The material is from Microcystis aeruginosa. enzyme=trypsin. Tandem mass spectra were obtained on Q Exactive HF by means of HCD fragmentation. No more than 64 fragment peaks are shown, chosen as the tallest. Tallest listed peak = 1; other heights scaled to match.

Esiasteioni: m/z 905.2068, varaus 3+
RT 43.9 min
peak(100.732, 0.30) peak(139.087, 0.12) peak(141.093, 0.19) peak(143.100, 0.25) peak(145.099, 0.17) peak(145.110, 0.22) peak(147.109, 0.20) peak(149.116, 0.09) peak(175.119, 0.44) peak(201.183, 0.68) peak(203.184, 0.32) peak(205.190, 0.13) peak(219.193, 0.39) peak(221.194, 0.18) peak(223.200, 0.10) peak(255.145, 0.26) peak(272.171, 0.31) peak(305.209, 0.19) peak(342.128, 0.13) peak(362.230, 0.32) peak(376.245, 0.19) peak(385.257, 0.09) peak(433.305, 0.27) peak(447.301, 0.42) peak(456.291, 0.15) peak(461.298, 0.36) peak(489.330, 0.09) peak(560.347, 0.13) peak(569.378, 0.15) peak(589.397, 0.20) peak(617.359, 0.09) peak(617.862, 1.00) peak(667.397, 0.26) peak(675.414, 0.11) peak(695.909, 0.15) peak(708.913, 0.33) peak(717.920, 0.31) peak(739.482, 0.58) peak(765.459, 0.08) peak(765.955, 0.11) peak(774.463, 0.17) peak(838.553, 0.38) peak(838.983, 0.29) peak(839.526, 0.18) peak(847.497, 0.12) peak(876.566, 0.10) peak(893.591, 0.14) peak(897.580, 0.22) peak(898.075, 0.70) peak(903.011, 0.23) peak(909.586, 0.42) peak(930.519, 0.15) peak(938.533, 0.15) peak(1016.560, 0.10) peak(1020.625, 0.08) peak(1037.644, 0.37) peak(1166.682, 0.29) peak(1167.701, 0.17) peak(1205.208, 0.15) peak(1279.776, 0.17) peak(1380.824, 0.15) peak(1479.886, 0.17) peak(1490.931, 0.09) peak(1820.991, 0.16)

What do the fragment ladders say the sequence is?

Taking the precursor at m/z 905.2068 with its charge of 3+, we get a neutral mass of 2712.599 Da.

y ladder, starting at 19.018 for water plus a proton, read from the C-terminus:
y1 175.119: +156.101 = R
y2 272.171: +97.052 = P
y3 385.257: +113.086 = L/I
y4 456.291: +71.034 = A
y5 569.378: +113.087 = L/I
y7 739.482: +170.104 = maybe A + V, or G + L/I; order not shown
y8 838.553: +99.071 = V
y9 909.586: +71.033 = A
y10 1037.644: +128.058 = Q
y11 1166.682: +129.038 = E
y12 1279.776: +113.094 = L/I
y13 1380.824: +101.048 = T
y14 1479.886: +99.062 = V
y? 1820.991: +341.105 = residues not identified by this step
The gap from the last y ion to the whole peptide (MH+) is 892.61, which corresponds to maybe K(+304.21) + R, after taking off the terminal +304.21; order not shown

b series, read from the N-terminus, starting from a proton (1.007):
b1 362.230: +361.223 = G with the terminal +304.21
b2 461.298: +99.068 = V
b3 893.591: +432.293 = K(+304.21)

Reading, N- to C-terminus: [iTRAQ8plex]-GVK[iTRAQ8plex]{341.105}VTLEQAV{170.104}LALPR (unresolved stretches are given as masses). I and L are not distinguished.

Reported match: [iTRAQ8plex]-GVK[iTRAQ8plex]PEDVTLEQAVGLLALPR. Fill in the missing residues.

341.105 Da is PED, whose residues add up to 341.122.
170.104 Da is GL, whose residues add up to 170.106.
The whole peptide comes to 2712.600 Da, against 2712.599 measured.

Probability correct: 99%
Fragment ions: 175.119: y1, 272.171: y2, 385.257: y3, 456.291: y4, 569.378: y5, 739.482: y7, 838.553: y8, 909.586: y9, 1037.644: y10, 1166.682: y11, 1279.776: y12, 1380.824: y13, 1479.886: y14, 1820.991: y17, 362.230: b1, 461.298: b2, 893.591: b3, 447.301: b3++, 560.347: b5++, 617.862: b6++, 667.397: b7++, 717.920: b8++, 774.463: b9++, 838.983: b10++, 903.011: b11++, 938.533: b12++, 255.145: y2-NH3, 1020.625: y10-NH3, 1167.701: y19-H2O++, 876.566: b3-NH3, 708.913: b8-H2O++, 765.459: b9-H2O++, 765.955: b9-NH3++, 433.305: a2, 342.128: int(PED), 305.209: cleaved tag